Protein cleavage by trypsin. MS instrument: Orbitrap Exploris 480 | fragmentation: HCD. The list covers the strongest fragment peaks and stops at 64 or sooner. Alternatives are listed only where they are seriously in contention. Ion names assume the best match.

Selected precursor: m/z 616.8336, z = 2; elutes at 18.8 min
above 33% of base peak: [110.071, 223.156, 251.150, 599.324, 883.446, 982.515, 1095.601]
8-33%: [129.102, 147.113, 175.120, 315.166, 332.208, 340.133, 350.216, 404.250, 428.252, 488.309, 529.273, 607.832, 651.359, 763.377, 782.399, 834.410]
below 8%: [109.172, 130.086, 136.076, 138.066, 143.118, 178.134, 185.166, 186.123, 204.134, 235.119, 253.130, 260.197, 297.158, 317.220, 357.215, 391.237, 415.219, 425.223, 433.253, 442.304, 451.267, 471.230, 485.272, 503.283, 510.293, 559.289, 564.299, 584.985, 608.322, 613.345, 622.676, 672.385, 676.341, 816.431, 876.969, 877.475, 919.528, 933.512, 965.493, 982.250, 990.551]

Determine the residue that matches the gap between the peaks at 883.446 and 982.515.
gap=99.069; residue=valine (V); residue mass=99.068

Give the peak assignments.
175.120 y1 +R; 651.359 y5; 782.399 y6 +M; 883.446 y7 +T; 982.515 y8 +V; 1095.601 y9 +L; 251.150 b2 +HL; 350.216 b3 +V; 451.267 b4 +T; 965.493 y8-NH3; 332.208 b3-H2O; 433.253 b4-H2O; 564.299 b5-H2O; 223.156 a2; 607.832 parent-H2O^2; 608.322 parent-NH3^2; 235.119 int PH; 110.071 imm H

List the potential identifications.
HLVTMPHIER
Conf.: 99%

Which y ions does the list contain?
y1, y5, y6, y7, y8 and y9.

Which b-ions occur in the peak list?
b2, b3 and b4.